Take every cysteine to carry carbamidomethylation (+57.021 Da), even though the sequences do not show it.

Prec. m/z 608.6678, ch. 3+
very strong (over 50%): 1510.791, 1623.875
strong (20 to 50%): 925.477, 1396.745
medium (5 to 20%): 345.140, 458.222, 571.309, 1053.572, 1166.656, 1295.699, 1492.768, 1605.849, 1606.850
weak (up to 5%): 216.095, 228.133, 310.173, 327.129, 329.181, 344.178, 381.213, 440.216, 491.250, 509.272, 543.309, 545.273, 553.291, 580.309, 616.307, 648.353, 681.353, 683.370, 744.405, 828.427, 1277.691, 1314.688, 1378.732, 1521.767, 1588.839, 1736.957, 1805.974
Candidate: SLINTEIKPFTAQAYK, probability 0.99
Molecular formula: C84H134N20O25; Calculated mass: 1822.9829 Da; Intensity explained: 92%; Bond coverage: 14 of 15; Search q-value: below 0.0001; Protein match: Alkyl hydroperoxide reductase C (CCNA_03012, A0A0H3CDP2); Order not shown by the fragments: Y15-K16
Marked peaks:
228.133 → int(IN)
310.173 → y2+
327.129 → int(NTE-H2O)
329.181 → int(INT)
344.178 → int(TEI)
345.140 → int(NTE)
381.213 → y3+
458.222 → int(INTE)
509.272 → y4+
545.273 → int(PFTAQ)
580.309 → y5+
616.307 → int(PFTAQA)
648.353 → y11++
681.353 → y6+
828.427 → y7+
925.477 → y8+
1053.572 → y9+
1166.656 → y10+
1277.691 → y11-H2O+
1295.699 → y11+
1378.732 → y12-H2O+
1396.745 → y12+
1492.768 → y13-H2O+
1510.791 → y13+
1605.849 → y14-H2O+
1606.850 → y14-NH3+
1623.875 → y14+
1736.957 → y15+

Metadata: Origin (species): Caulobacter vibrioides NA1000. Sample details: strain: NA1000; material: whole cells. The proteins were cleaved with trypsin. Spectra from timsTOF Pro.